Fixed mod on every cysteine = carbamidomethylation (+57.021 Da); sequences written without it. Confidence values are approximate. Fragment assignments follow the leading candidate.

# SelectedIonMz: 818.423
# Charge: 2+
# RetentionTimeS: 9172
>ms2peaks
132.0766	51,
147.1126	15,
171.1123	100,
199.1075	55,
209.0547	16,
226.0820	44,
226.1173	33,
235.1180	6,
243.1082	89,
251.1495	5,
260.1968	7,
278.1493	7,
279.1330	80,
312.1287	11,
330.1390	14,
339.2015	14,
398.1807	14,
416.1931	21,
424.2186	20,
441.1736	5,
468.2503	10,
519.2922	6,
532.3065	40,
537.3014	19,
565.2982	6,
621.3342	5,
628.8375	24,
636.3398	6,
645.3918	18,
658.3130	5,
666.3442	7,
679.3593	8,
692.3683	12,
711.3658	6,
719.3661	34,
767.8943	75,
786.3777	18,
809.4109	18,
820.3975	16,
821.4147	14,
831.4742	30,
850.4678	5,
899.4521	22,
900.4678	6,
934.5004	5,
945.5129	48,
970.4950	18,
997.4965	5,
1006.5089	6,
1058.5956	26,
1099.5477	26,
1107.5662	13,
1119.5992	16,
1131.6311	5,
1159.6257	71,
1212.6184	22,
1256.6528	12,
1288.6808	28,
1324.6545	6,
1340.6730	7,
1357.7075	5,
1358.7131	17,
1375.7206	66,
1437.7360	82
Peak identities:
y2 +PY 279.1330
y3 +H 416.1931
y5 +EL 658.3130
y6 +Q 786.3777
y7 +L 899.4521
y8 +A 970.4950
y9 +E 1099.5477
y10 +L 1212.6184
y11 +Q 1340.6730
y12 +P 1437.7360
y12^2 719.3661
y13^2 +P 767.8943
b2 +TP 199.1075
b4 +PQ 424.2186
b5 +L 537.3014
b6 +E 666.3442
b8 +AL 850.4678
b10 +QE 1107.5662
b12 +LH 1357.7075
b12^2 679.3593
y3-H2O 398.1807
b3-H2O 278.1493
b5-H2O 519.2922
a2 171.1123
precursor-H2O^2 809.4109
int. PQ 226.1173
int. HP 235.1180
int. LH 251.1495
int. PQL 339.2015
int. PPQLE 565.2982
Sequences that fit:
1) TPPQLEALQELHPY (prob. 0.99)
Molecular formula: C75H114N18O23; Calculated monoisotopic mass: 1634.8304 Da; Protein match: Nucleolar pre-ribosomal-associated protein 1 (URB1, O60287); Residues: 1101-1114; Organism: Homo sapiens; Precursor neutral mass: 1634.831 Da; Residues whose order the peaks leave open: P13-Y14

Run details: The sample was sourced from Homo sapiens. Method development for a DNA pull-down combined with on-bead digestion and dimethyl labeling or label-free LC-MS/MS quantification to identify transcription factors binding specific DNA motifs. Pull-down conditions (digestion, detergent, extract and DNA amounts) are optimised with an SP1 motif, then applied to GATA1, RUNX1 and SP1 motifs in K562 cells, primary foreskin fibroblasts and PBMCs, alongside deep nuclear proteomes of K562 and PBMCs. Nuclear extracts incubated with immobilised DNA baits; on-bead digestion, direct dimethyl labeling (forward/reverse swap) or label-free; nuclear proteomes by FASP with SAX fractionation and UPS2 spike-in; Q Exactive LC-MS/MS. Fragmentation was done with HCD.